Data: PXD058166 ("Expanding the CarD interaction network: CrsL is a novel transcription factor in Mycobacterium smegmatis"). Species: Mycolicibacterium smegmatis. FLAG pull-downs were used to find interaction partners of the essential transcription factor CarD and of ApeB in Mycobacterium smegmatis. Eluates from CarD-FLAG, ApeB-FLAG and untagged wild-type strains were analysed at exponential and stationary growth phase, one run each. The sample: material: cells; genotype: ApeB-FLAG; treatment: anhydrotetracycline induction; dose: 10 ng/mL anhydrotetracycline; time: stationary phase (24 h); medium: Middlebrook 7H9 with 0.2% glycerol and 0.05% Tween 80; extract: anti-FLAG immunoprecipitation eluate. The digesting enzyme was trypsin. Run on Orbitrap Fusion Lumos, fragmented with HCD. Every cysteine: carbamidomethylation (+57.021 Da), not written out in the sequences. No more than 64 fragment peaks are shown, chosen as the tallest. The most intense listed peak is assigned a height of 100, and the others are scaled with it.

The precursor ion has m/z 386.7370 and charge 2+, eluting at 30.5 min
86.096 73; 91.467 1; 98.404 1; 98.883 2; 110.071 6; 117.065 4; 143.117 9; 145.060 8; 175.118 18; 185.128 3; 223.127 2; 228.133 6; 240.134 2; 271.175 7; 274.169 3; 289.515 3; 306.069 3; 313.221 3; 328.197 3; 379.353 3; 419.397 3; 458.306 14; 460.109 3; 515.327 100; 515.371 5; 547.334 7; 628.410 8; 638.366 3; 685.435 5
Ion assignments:
mz,ion
86.096,immonium L/I
117.065,a2
145.060,b2
175.118,y1
228.133,internal-GIG
240.134,b3-H2O
271.175,y2-NH3
458.306,y4
515.327,y5
628.410,y6
685.435,y7
Match: SGIGGLIR
Certainty: confident
Not ruled out: none in contention
Molecular formula: C33H61N11O10
Calculated mass: 771.4603 Da
Precursor mass error: -1.1 ppm
Matched intensity: 79%
Cleavages seen: 5 of 7
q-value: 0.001
Source protein: Penicillin-binding protein 1A (ponA1, A0R7G2)
Location: 201-208
Taxon: Mycolicibacterium smegmatis
Neutral mass: 771.459 Da
Residues whose order the peaks leave open: G5-I7